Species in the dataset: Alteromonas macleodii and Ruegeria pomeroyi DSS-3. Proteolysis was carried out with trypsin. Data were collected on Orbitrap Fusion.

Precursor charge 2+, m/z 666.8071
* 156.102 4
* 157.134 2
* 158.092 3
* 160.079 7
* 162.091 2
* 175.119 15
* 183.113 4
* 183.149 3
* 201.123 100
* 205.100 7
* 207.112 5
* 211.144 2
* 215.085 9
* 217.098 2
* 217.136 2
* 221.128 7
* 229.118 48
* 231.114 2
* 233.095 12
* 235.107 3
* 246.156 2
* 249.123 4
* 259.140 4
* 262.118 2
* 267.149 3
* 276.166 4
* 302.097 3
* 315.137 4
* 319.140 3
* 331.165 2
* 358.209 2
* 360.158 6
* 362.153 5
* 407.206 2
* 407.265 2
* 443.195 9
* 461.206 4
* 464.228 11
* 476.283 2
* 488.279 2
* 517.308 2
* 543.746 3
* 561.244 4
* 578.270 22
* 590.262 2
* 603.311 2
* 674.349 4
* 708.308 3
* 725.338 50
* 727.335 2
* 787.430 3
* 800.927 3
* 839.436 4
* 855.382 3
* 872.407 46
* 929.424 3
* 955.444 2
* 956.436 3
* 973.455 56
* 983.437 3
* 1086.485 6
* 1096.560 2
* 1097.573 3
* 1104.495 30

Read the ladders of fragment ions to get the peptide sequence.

The precursor appears at m/z 666.8071 with charge 2+; its neutral mass is 1331.600 Da.

y ladder, read from the C-terminal end, beginning with water plus a proton (19.018):
y1 175.119: +156.101 = R
y2 276.166: +101.047 = T
y3 407.206: +131.040 = M
y4 464.228: +57.022 = G
y5 578.270: +114.042 = N
y6 725.338: +147.068 = F
y7 872.407: +147.069 = F
y8 973.455: +101.048 = T
y9 1104.495: +131.040 = M
Last y -> MH+ (whole peptide): 228.11 = maybe D + L/I, or E + V, or M + P; order not shown

The b series goes from the N-terminus, and its starting value is a proton (1.007):
b2 229.118: +228.111 = maybe D + L/I, or E + V, or M + P; order not shown
b3 360.158: +131.040 = M
b4 461.206: +101.048 = T

Combined: [228.111 Da]MTFFNGMTR. These steps give only the mass of each gap.

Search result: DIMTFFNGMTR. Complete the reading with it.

- DI: calculated 228.111, observed 228.111
Total: 1331.600 Da calculated, 1331.600 Da from the precursor.

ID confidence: confident, 99%
What each peak is:
mz,ion
158.092,y1-NH3
175.119,y1
201.123,a2
205.100,int(MT-CO)
215.085,int(MT-H2O)
221.128,int(TF-CO)
229.118,b2
231.114,int(TF-H2O)
233.095,int(MT)
249.123,int(TF)
259.140,y2-NH3
262.118,int(FN)
276.166,y2
319.140,int(FNG)
360.158,b3
407.206,y3
443.195,b4-H2O
461.206,b4
464.228,y4
543.746,y9-H2O++
561.244,y5-NH3
578.270,y5
590.262,b5-H2O
708.308,y6-NH3
725.338,y6
855.382,y7-NH3
872.407,y7
955.444,y8-H2O
956.436,y8-NH3
973.455,y8
1086.485,y9-H2O
1104.495,y9
Looks chimeric with: AFFNPETETGILADELAR, 3+, precursor 665.33. Ions: y2 246.156, y4 488.279, y5 603.311, y6 674.349, y7 787.430